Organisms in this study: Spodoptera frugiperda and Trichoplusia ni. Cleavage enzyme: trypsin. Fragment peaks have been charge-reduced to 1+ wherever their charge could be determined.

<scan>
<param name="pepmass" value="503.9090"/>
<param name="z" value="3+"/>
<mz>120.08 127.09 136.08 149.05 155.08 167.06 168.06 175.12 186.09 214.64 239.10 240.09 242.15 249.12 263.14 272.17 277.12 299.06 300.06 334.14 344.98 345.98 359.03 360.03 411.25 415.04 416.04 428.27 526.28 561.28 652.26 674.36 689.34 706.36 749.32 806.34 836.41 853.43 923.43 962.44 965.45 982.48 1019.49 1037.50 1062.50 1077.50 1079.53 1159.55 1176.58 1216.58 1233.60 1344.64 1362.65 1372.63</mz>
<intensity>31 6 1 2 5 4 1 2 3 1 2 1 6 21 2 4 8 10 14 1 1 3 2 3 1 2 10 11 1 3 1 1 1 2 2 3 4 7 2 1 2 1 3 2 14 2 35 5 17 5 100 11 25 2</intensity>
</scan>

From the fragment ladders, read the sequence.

Charge 3+ and m/z 503.9090 put the neutral mass of the precursor at 1508.705 Da.

y series, C-terminal end first, starting from the mass of water plus a proton (19.018):
y1 175.12: +156.10 = R
y2 272.17: +97.05 = P
y3 428.27: +156.10 = R
y5 706.36: +278.09 = a gap (could be D + Y, or F + M, or M + M(+15.99), in either order)
y6 853.43: +147.07 = F
y7 982.48: +129.05 = E
y8 1079.53: +97.05 = P
y9 1176.58: +97.05 = P
y10 1233.60: +57.02 = G
y11 1362.65: +129.05 = E
From the last y ion to the whole peptide (MH+): 147.06 = F

b series, read from the N-terminus, beginning at a proton (1.007):
b2 277.12: +276.11 = a gap (could be E + F, in either order)
b3 334.14: +57.02 = G

That gives FEGPPEF[278.09]RPR; these steps do not settle the rest.

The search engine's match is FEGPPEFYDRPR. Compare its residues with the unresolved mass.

The gap of 278.09 is YD, calculated 278.090.
Calculated mass 1508.705 Da; observed 1508.705 Da.

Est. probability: 99%
Peak identities:
m/z 175.12: y1+ +R
m/z 272.17: y2+ +P
m/z 428.27: y3+ +R
m/z 214.64: y3++
m/z 706.36: y5+ +YD
m/z 853.43: y6+ +F
m/z 982.48: y7+ +E
m/z 1079.53: y8+ +P
m/z 1176.58: y9+ +P
m/z 1233.60: y10+ +G
m/z 1362.65: y11+ +E
m/z 277.12: b2+ +FE
m/z 334.14: b3+ +G
m/z 411.25: y3-NH3+
m/z 526.28: y4-NH3+
m/z 689.34: y5-NH3+
m/z 836.41: y6-NH3+
m/z 965.45: y7-NH3+
m/z 1062.50: y8-NH3+
m/z 1159.55: y9-NH3+
m/z 1216.58: y10-NH3+
m/z 1344.64: y11-H2O+
m/z 249.12: a2+
m/z 127.09: internal GP-CO
m/z 155.08: internal GP
m/z 652.26: internal PEFYD
m/z 749.32: internal PPEFYD
m/z 120.08: Imm-F
m/z 136.08: Imm-Y